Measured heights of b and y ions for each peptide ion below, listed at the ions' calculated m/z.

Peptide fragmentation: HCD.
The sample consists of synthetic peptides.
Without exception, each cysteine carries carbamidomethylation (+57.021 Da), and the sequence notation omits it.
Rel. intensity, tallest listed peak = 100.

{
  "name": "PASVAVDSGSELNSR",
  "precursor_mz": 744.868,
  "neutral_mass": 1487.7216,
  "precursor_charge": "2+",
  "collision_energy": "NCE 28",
  "Mz": [964.433, 1134.539, 1063.501, 426.235, 849.406, 256.129, 169.097, 355.198, 1320.639, 640.330, 762.374, 175.119, 525.303, 1233.607, 1391.676, 262.151],
  "intensity": [100, 81, 76, 54, 47, 40, 35, 33, 28, 19, 18, 16, 14, 14, 11, 8],
  "ann": ["y9", "y11", "y10", "b5", "y8", "b3", "b2", "b4", "y13", "b7", "y7", "y1", "b6", "y12", "y14", "y2"]
}

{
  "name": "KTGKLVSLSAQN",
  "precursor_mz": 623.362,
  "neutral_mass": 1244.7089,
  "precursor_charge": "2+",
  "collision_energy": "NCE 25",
  "Mz": [557.335, 627.419, 985.604, 827.535, 261.119, 914.567, 619.305, 1117.621, 419.188, 493.306, 133.061, 415.266, 1113.663, 1016.573, 714.451, 528.350, 332.156],
  "intensity": [100, 52, 41, 40, 33, 27, 22, 20, 16, 11, 11, 10, 9, 9, 9, 8, 7],
  "ann": ["b11²⁺", "b6", "b10", "b8", "y2", "b9", "y6", "y11", "y4", "b10²⁺", "y1", "b4", "b11", "y10", "b7", "b5", "y3"]
}

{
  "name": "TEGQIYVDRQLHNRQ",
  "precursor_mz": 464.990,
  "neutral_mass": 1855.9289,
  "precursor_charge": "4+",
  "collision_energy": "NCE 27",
  "Mz": [664.845, 721.387, 542.953, 583.313, 231.098, 481.260, 533.779, 443.565, 476.265, 585.968, 554.279, 417.220, 147.076, 416.178, 523.946, 277.643, 389.211, 317.846, 529.262, 813.927, 288.119, 785.416, 334.185, 667.363, 795.422, 303.178, 398.215],
  "intensity": [100, 65, 61, 49, 30, 16, 16, 15, 11, 11, 8, 7, 4, 4, 4, 3, 3, 3, 2, 2, 2, 2, 1, 1, 1, 1, 1],
  "ann": ["y10²⁺", "y11²⁺", "y13³⁺", "y9²⁺", "b2", "y11³⁺", "y8²⁺", "y10³⁺", "y7²⁺", "y14³⁺", "y4", "y3", "y1", "b4", "y12³⁺", "y4²⁺", "y9³⁺", "y7³⁺", "b5", "y13²⁺", "b3", "y12²⁺", "y5²⁺", "y5", "y6", "y2", "y6²⁺"]
}

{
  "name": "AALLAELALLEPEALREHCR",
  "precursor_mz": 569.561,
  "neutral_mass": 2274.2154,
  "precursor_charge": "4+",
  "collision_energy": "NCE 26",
  "Mz": [584.288, 705.351, 648.809, 761.893, 797.412, 753.451, 389.861, 256.166, 569.329, 682.413, 853.954, 866.535, 143.081, 953.994, 369.250, 918.475, 201.089, 440.287, 471.240, 508.265, 569.638, 535.762, 470.570, 979.619, 674.026, 636.332, 472.209, 711.721, 531.944, 1010.536, 175.119, 432.875, 435.722, 612.653, 601.251, 379.180],
  "intensity": [100, 78, 56, 40, 30, 17, 17, 15, 12, 11, 11, 9, 8, 7, 6, 6, 4, 4, 3, 3, 3, 2, 2, 1, 1, 1, 1, 1, 1, 1, 1, 1, 1, 1, 1, 1],
  "ann": ["y9²⁺", "y11²⁺", "y10²⁺", "y12²⁺", "y13²⁺", "b8", "y9³⁺", "b3", "b6", "b7", "y14²⁺", "b9", "b2", "y16²⁺", "b4", "y15²⁺", "y4³⁺", "b5", "y7²⁺", "y12³⁺", "y14³⁺", "y8²⁺", "y11³⁺", "b10", "y17³⁺", "y16³⁺", "y3", "y18³⁺", "y13³⁺", "y17²⁺", "y1", "y10³⁺", "y6²⁺", "y15³⁺", "y4", "y5²⁺"]
}

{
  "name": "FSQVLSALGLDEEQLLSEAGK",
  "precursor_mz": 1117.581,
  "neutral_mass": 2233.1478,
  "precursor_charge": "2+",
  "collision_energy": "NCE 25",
  "Mz": [1388.690, 1389.690, 491.246, 1501.774, 846.472, 1218.585, 462.235, 1659.844, 363.166, 575.319, 1572.812, 733.388, 604.330, 204.134, 1331.669, 1772.928, 404.214, 1103.558, 1016.578, 974.515, 275.171, 717.414],
  "intensity": [100, 83, 45, 37, 33, 32, 32, 30, 29, 24, 22, 21, 18, 17, 16, 15, 14, 13, 12, 11, 11, 9],
  "ann": ["y13", "b13", "y5", "y14", "b8", "y11", "b4", "y16", "b3", "b5", "y15", "b7", "y6", "y2", "y12", "y17", "y4", "y10", "b10", "y9", "y3", "y7"]
}

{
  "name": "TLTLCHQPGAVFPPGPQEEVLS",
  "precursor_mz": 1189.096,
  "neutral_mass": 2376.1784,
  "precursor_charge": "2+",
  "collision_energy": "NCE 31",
  "Mz": [1052.526, 1325.667, 854.419, 1178.599, 1079.530, 955.473, 1199.594, 726.360, 1298.663, 801.399, 1422.720, 1030.499, 901.456, 858.420, 1576.794, 1008.493, 1080.033, 215.139, 110.071],
  "intensity": [100, 62, 58, 30, 15, 14, 9, 8, 4, 4, 3, 3, 3, 2, 2, 2, 2, 1, 1],
  "ann": ["y10", "b12", "b7", "b11", "b10", "y9", "y11", "b6", "y12", "y7", "b13", "b19²⁺", "b17²⁺", "y8", "b15", "b9", "b20²⁺", "b2", "immonium H"]
}

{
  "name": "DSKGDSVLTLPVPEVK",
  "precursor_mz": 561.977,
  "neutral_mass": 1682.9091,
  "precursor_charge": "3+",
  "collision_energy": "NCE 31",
  "Mz": [668.398, 472.277, 689.310, 246.181, 334.703, 903.442, 882.529, 802.394, 781.482, 590.242, 452.225, 571.345, 331.161, 503.210, 147.113, 401.701, 375.224, 995.614, 391.245, 345.159],
  "intensity": [100, 85, 32, 14, 14, 13, 12, 11, 9, 9, 7, 6, 5, 5, 4, 1, 1, 1, 1, 1],
  "ann": ["y6", "y4", "b7", "y2", "y6²⁺", "b9", "y8", "b8", "y7", "b6", "b9²⁺", "y5", "b3", "b5", "y1", "b8²⁺", "y3", "y9", "y7²⁺", "b7²⁺"]
}